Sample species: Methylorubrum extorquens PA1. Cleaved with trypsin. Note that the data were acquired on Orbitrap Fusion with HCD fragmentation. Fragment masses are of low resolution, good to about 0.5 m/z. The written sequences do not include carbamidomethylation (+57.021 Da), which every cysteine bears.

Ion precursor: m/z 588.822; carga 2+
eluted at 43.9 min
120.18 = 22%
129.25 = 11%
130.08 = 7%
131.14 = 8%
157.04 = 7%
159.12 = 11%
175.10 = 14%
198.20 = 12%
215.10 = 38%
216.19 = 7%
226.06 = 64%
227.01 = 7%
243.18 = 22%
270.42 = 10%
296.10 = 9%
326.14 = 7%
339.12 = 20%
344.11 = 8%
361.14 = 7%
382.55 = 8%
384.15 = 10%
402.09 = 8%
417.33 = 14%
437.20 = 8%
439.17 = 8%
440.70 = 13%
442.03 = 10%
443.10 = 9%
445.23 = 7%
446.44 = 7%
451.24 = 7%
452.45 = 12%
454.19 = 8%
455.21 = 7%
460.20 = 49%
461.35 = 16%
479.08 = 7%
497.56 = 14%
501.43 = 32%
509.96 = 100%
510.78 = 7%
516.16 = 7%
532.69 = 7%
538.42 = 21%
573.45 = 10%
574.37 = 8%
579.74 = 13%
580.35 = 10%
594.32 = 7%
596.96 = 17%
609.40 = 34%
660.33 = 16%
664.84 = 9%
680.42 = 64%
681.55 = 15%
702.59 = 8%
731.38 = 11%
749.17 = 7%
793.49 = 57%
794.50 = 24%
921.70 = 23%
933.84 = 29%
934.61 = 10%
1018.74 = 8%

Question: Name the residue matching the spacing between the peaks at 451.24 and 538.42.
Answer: The residue mass of serine (S) is 87.03, which matches the gap of 87.18.

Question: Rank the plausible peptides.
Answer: ASPQIAASIYR (very high, 99%)

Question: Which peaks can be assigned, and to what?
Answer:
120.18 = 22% ?
129.25 = 11% ?
130.08 = 7% ?
131.14 = 8% a2
157.04 = 7% y1-H2O
159.12 = 11% b2
175.10 = 14% y1
198.20 = 12% ?
215.10 = 38% ?
216.19 = 7% ?
226.06 = 64% ?
227.01 = 7% ?
243.18 = 22% ?
270.42 = 10% ?
296.10 = 9% ?
326.14 = 7% ?
339.12 = 20% ?
344.11 = 8% ?
361.14 = 7% ?
382.55 = 8% ?
384.15 = 10% b4
402.09 = 8% ?
417.33 = 14% ?
437.20 = 8% ?
439.17 = 8% ?
440.70 = 13% ?
442.03 = 10% ?
443.10 = 9% ?
445.23 = 7% ?
446.44 = 7% ?
451.24 = 7% y3
452.45 = 12% ?
454.19 = 8% ?
455.21 = 7% ?
460.20 = 49% ?
461.35 = 16% ?
479.08 = 7% ?
497.56 = 14% ?
501.43 = 32% ?
509.96 = 100% y9++
510.78 = 7% ?
516.16 = 7% ?
532.69 = 7% ?
538.42 = 21% y4
573.45 = 10% ?
574.37 = 8% ?
579.74 = 13% precursor-H2O++
580.35 = 10% ?
594.32 = 7% ?
596.96 = 17% ?
609.40 = 34% y5
660.33 = 16% ?
664.84 = 9% ?
680.42 = 64% y6
681.55 = 15% y6 M+1
702.59 = 8% ?
731.38 = 11% ?
749.17 = 7% ?
793.49 = 57% y7
794.50 = 24% y7 M+1
921.70 = 23% y8
933.84 = 29% ?
934.61 = 10% ?
1018.74 = 8% y9

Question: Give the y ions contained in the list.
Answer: y1, y3, y4, y5, y6, y7, y8 and y9.